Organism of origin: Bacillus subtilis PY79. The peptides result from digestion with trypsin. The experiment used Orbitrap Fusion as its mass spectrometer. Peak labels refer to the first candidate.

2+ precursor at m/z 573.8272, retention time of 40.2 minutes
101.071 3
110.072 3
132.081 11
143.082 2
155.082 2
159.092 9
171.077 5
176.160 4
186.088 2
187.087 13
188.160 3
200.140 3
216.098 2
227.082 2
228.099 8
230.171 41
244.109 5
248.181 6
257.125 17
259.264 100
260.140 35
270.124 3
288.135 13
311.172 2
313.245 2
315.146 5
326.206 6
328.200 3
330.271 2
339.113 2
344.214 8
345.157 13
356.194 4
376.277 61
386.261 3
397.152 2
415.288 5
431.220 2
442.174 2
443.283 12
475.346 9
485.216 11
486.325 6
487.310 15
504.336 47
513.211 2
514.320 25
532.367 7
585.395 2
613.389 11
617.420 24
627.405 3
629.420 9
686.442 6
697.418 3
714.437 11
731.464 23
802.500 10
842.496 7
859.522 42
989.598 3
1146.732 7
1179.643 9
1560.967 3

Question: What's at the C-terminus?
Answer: Lysine, K.

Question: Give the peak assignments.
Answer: 101.071: imm Q, 159.092: imm W, 186.088: internal AN, 230.171: intact tag, 244.109: internal WG, 260.140: a2, 270.124: b2-H2O, 288.135: b2, 315.146: internal WGA, 345.157: b3, 356.194: internal NLQ, 376.277: y1, 486.325: y2-H2O, 487.310: y2-NH3, 504.336: y2, 513.211: b5-NH3, 617.420: y3, 714.437: y4-NH3, 731.464: y4, 802.500: y5, 842.496: y6-NH3, 859.522: y6

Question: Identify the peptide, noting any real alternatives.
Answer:
- TWGANLQK(+229.16) | 99%

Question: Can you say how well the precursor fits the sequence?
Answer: Referenced to the computed m/z of 573.8271, the error is +0.2 ppm.

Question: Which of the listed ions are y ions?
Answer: y1, y2, y3, y4, y5 and y6.